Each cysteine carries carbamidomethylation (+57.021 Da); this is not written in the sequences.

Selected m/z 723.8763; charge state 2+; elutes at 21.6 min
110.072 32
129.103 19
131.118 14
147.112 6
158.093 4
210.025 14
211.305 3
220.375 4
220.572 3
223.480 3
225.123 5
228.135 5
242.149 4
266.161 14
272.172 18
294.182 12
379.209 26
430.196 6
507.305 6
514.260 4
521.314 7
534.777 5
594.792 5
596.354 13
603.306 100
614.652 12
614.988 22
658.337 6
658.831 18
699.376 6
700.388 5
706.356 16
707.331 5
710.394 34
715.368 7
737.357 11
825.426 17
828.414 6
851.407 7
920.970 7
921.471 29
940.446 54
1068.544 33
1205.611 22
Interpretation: LQHKDDNPNLPR
Confidence in the match: secure, 99%
Modifications: none
Molecular formula: C61H99N21O20
Calculated monoisotopic mass: 1445.7375 Da
Error: +0.4 ppm
Bond coverage: 7 of 11
From protein: Albumin (ALB, P02768)
Measured neutral mass: 1445.738 Da
Peptide ends: one end was not made by the enzyme
Order not shown by the fragments: L1-Q2, P8-L10, P11-R12
Peak labels: y10^2 603.306; y8 940.446; y6 710.394; y9 1068.544; Imm-H 110.072; b3 379.209; y10 1205.611; y2 272.172; y7 825.426; int(HK) 266.161; y5 596.354; b6 737.357; p-NH3^2 715.368; b7 851.407; y11-H2O^2 658.337; b4 507.305; int(NL) 228.135; y10-NH3^2 594.792; b2-NH3 225.123; y9^2 534.777; b2 242.149; y1-NH3 158.093

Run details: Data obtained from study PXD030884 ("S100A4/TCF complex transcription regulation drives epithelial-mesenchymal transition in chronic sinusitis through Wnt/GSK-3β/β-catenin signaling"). The biological material was derived from Homo sapiens. Recorded for this sample: material: nasal mucosa tissue; clinical group: chronic rhinosinusitis. Proteins were digested with trypsin. Which instrument and fragmentation? Q Exactive HF and HCD.